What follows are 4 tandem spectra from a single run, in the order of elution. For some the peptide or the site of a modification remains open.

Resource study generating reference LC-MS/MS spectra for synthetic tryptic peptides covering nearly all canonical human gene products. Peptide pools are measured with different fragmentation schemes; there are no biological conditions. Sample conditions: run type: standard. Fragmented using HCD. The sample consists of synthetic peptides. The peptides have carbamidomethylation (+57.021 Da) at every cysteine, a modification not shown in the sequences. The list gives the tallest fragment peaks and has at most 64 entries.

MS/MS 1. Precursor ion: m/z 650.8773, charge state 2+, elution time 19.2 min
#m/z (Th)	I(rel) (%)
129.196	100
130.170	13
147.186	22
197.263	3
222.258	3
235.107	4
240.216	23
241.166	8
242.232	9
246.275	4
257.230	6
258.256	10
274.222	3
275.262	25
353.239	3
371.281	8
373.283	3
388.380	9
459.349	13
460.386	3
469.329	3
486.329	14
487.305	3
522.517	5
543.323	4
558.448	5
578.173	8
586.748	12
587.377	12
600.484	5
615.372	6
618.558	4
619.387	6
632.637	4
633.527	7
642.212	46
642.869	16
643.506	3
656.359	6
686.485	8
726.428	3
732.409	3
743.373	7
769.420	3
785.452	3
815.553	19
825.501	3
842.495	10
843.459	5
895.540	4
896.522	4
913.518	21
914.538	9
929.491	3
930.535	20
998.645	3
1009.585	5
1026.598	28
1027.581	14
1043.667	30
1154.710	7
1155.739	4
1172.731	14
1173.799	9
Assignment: KELDEQVALKK - toss-up
Observed mass: 1299.740 Da
Explained peaks:
930.535,y8
1026.598,y9-NH3

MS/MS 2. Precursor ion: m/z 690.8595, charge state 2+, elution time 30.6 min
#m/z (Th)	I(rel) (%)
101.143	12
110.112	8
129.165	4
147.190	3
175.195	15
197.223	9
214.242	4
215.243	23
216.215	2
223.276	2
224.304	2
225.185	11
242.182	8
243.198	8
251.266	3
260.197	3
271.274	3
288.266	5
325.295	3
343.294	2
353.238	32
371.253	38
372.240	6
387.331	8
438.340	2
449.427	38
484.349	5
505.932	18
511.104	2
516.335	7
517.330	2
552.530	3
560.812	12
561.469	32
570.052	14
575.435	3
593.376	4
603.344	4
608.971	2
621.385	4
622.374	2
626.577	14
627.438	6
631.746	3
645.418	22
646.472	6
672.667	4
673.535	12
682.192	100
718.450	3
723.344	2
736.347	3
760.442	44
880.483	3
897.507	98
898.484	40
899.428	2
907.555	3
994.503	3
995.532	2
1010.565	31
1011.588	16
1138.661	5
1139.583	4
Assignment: ELQIHDEEVLR - toss-up
Observed mass: 1379.704 Da
Explained peaks: -

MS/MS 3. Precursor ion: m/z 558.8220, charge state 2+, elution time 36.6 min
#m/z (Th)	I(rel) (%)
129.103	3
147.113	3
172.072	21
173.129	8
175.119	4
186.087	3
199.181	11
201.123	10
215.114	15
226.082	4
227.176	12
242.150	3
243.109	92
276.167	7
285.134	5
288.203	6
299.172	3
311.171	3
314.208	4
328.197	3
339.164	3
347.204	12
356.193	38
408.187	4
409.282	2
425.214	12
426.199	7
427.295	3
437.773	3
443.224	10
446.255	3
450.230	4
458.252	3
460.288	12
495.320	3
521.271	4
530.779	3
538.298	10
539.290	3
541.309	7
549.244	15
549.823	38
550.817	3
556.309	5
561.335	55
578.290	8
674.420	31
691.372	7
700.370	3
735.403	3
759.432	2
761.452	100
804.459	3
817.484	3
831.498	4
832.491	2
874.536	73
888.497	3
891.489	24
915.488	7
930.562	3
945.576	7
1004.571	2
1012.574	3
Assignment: NGALSITLATR - near certain
Observed mass: 1115.629 Da | Order not fixed by the main ion series: N1-G2
Explained peaks:
172.072,b2
173.129,internal-LS-CO
175.119,y1
201.123,internal-LS
215.114,a3
226.082,b3-NH3
242.150,internal-GAL
243.109,b3
276.167,y2
314.208,internal-LSI
328.197,a4
339.164,b4-NH3
347.204,y3
356.193,b4
425.214,b5-H2O
426.199,b5-NH3
437.773,y8++
443.224,b5
460.288,y4
538.298,b6-H2O
556.309,b6
561.335,y5
674.420,y6
761.452,y7
874.536,y8
945.576,y9

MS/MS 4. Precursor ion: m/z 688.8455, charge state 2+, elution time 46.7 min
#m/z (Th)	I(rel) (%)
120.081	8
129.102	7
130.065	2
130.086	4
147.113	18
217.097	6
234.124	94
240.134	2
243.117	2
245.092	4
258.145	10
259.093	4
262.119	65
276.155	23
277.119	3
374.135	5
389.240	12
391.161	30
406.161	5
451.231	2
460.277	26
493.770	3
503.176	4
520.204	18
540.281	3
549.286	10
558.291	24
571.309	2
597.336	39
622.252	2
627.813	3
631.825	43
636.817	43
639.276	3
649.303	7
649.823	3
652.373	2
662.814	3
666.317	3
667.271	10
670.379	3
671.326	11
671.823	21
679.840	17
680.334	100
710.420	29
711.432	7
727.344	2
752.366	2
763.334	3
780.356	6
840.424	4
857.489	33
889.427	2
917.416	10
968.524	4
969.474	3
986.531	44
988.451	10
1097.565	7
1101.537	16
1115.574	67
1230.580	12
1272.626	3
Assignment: NFEEFLHAIEK - near certain
Observed mass: 1375.676 Da | Order not fixed by the main ion series: none
Explained peaks:
120.081,imm. F
129.102,y1-H2O
130.086,y1-NH3
147.113,y1
234.124,a2
245.092,b2-NH3
258.145,y2-H2O
259.093,internal-EE
262.119,b2
276.155,y2
277.119,internal-FE
374.135,b3-NH3
389.240,y3
391.161,b3
406.161,internal-FEE
451.231,internal-HAIE
460.277,y4
493.770,y8++
503.176,b4-NH3
520.204,b4
549.286,y9-H2O++
558.291,y9++
597.336,y5
631.825,y10++
639.276,a5
667.271,b5
679.840,prec-H2O++
680.334,prec-NH3++
710.420,y6
752.366,a6
763.334,b6-NH3
780.356,b6
857.489,y7
889.427,a7
917.416,b7
968.524,y8-H2O
986.531,y8
988.451,b8
1097.565,y9-H2O
1101.537,b9
1115.574,y9
1230.580,b10